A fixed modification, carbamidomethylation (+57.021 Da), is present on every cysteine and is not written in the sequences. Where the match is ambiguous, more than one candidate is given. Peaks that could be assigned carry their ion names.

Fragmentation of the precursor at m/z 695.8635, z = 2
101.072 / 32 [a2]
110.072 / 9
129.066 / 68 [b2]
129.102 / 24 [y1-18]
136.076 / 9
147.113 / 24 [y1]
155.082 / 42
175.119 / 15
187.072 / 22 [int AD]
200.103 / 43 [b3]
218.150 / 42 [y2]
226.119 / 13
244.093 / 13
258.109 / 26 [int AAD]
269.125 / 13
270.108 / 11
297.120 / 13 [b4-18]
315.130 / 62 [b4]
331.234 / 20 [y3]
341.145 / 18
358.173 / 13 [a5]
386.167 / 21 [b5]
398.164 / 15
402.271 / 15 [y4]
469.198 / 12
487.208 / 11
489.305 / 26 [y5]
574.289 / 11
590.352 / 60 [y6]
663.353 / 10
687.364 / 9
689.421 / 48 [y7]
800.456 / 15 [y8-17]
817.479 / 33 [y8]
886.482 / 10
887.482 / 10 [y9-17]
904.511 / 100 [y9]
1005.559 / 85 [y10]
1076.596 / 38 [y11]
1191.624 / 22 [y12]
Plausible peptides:
#1 GAADATSQVTSAIAK - 0.99
Modifications: none | Formula: C57H99N17O23 | Monoisotopic mass: 1389.7100 Da | Precursor mass error: +1.8 ppm | Intensity explained: 80% | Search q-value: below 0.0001 | Observed mass: 1389.712 Da | Order taken from the database: G1-A2

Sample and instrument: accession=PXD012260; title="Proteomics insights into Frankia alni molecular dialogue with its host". Sample source (organism): Frankia alni ACN14a. Conditions of this sample: strain: ACN14a. Proteins were cut into peptides with trypsin. Source instrument: Q Exactive.